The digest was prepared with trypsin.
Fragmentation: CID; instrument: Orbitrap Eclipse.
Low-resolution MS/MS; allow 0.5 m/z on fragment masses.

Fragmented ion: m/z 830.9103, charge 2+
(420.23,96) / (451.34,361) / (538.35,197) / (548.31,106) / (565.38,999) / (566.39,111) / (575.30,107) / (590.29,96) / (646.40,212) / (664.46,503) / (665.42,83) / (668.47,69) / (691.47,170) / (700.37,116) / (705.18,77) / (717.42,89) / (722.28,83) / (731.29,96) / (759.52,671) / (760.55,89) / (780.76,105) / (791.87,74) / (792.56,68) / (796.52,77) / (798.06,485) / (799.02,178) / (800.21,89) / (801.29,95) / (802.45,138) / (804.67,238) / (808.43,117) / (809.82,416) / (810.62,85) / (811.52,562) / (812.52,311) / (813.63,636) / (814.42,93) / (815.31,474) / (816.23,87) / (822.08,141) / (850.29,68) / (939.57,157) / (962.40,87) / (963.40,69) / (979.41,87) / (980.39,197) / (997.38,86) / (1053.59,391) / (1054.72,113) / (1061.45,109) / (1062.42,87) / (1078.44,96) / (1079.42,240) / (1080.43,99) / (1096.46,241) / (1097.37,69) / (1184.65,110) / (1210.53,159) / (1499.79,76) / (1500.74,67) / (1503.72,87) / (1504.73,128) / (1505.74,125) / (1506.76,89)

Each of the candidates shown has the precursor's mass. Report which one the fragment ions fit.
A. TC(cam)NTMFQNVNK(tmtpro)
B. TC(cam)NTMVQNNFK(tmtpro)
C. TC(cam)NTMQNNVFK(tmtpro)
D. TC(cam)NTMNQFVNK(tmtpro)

Answer: D (TC(cam)NTMNQFVNK(tmtpro)). Per candidate, the matched b and y ions number 10 for A, 6 for B, 8 for C and 14 for D.

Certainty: 0.99
Labelled peaks: y(1) (451.34) | y(2) (565.38) | y(3) (664.46) | y(4) (811.52) | y(5) (939.57) | y(6) (1053.59) | y(7) (1184.65) | y(9)++ (700.37) | b(6) (722.28) | b(7) (850.29) | b(8) (997.38) | b(9) (1096.46) | b(10) (1210.53) | y(2)-NH3 (548.31) | y(3)-H2O (646.40) | b(5)-H2O (590.29) | b(6)-NH3 (705.18) | b(8)-H2O (979.41) | b(8)-NH3 (980.39) | b(9)-H2O (1078.44) | b(9)-NH3 (1079.42) | parent-H2O++ (822.08) | y(2) iso1 (566.39) | y(3) iso1 (665.42) | y(4) iso1 (812.52) | y(6) iso1 (1054.72) | b(9)-NH3 iso1 (1080.43) | b(9) iso1 (1097.37)